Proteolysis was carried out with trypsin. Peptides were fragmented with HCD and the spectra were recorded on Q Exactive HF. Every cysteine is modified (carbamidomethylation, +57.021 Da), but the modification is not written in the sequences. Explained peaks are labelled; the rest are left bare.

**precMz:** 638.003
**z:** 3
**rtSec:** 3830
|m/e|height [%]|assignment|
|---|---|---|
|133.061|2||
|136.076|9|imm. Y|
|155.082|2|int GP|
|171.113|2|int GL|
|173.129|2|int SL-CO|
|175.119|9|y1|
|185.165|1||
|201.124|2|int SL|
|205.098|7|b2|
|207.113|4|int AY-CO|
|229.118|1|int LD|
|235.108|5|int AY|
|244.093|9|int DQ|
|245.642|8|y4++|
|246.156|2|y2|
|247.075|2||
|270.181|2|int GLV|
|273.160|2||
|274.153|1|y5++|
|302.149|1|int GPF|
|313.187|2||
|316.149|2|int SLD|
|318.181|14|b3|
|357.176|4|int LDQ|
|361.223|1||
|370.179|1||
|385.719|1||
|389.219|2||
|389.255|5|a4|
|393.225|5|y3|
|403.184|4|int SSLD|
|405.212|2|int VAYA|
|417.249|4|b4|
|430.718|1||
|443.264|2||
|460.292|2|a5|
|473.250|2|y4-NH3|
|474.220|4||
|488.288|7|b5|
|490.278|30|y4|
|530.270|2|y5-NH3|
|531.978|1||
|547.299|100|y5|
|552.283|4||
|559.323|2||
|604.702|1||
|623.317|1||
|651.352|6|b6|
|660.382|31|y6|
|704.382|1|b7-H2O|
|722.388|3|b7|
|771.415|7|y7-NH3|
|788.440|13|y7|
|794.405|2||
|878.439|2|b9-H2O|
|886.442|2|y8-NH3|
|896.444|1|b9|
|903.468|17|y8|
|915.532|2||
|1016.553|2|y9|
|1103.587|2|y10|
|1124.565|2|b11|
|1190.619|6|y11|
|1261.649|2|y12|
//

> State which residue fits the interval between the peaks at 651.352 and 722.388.
The distance between the peaks is 71.036, which fits the residue mass of alanine (A), 71.037.

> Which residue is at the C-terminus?
Arginine (R).

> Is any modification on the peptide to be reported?
No, none.

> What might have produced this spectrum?
FGLVAYASSLDQIGPFAR [99%]